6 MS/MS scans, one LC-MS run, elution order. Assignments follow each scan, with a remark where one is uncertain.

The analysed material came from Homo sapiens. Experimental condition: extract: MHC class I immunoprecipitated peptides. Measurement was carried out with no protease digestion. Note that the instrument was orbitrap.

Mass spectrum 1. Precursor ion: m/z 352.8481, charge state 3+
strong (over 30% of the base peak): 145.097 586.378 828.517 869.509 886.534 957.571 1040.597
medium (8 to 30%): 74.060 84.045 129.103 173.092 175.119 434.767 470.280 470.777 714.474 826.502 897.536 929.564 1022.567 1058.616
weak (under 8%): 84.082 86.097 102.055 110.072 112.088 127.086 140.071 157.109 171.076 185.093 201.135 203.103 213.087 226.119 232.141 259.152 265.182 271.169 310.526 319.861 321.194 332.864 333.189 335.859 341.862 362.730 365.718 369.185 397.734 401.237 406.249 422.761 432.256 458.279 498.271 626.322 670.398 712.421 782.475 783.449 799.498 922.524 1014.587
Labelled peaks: no ion series assigned
Putative peptide: unassigned

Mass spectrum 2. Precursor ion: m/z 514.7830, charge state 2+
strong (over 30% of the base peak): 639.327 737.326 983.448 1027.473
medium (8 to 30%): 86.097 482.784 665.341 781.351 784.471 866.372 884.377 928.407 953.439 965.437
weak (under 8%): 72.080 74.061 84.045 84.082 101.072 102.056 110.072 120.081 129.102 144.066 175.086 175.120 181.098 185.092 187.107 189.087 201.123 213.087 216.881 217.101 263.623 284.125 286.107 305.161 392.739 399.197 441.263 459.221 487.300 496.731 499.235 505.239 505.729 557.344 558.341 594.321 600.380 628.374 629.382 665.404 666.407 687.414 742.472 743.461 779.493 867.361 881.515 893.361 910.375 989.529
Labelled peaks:
* 175.12 = y1 +R
* 487.30 = y4 +AQL
* 600.38 = y5 +L
* 687.41 = y6 +S
* 784.47 = y7 +P
* 392.74 = y7++
* 881.52 = y8 +P
* 441.26 = y8++
* 181.10 = b2-CH4SO
* 217.10 = a2
* 482.78 = precursor-CH4SO++
* 84.05 = Q-NH3 immonium
* 86.10 = L/I immonium
* 101.07 = Q immonium
Putative peptide: M[Oxidation]PPSLAQLR
Certainty: probable, 85%

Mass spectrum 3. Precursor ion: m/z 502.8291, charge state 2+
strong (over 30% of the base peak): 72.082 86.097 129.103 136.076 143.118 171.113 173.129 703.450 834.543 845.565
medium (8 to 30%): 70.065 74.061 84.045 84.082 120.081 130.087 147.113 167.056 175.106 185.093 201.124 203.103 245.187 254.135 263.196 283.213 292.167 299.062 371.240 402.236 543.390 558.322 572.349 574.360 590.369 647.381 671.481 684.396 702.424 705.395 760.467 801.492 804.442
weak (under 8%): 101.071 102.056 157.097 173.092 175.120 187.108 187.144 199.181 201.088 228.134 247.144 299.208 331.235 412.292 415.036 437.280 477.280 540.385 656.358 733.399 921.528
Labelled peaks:
* 543.39 = y5
* 834.54 = y7 +KY
* 171.11 = b2 +GI
* 299.21 = b3 +K
* 590.37 = b5 +YK
* 703.45 = b6 +I
* 572.35 = b5-H2O
* 143.12 = a2
* 292.17 = KY internal
* 72.08 = V immonium
* 84.08 = K-NH3 immonium
* 86.10 = L/I immonium
* 136.08 = Y immonium
Putative peptide: GIKYKIAIV
Certainty: uncertain, 40%

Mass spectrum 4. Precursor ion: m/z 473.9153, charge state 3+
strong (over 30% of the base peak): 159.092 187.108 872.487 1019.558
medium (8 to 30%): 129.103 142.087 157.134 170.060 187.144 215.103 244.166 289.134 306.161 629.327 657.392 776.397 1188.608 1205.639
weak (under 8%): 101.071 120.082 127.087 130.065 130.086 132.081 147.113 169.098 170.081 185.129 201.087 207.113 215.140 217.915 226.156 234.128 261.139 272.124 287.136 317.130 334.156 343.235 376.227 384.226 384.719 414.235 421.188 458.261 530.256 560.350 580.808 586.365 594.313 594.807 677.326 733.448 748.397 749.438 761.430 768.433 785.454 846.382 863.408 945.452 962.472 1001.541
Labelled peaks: no ion series assigned
Putative peptide: no reliable match

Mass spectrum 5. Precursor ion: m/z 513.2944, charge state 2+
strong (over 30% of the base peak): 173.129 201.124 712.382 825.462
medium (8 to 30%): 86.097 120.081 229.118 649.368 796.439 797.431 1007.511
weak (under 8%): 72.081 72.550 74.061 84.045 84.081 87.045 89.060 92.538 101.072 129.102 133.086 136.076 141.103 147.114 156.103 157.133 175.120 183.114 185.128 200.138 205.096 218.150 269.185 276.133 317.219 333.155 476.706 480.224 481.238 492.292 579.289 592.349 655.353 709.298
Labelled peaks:
* 175.12 = y1 +R
* 492.29 = y4 +FIG
* 655.35 = y5 +Y
* 712.38 = y6 +G
* 825.46 = y7 +L
* 201.12 = b2 +TV
* 183.11 = b2-H2O
* 74.06 = a1
* 173.13 = a2
* 72.08 = V immonium
* 86.10 = L/I immonium
* 120.08 = F immonium
* 136.08 = Y immonium
Putative peptide: TVLGYFIGR
Certainty: favoured, 75%

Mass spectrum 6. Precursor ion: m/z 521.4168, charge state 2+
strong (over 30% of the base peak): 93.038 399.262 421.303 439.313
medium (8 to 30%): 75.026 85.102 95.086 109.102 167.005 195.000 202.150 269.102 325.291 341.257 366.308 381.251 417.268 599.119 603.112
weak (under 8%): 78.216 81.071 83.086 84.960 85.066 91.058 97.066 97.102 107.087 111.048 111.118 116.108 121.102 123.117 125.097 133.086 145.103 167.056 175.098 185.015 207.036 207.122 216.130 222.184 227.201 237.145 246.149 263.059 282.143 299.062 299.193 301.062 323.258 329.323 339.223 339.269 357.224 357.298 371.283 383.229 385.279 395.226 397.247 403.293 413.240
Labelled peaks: no ion series assigned
Putative peptide: unassigned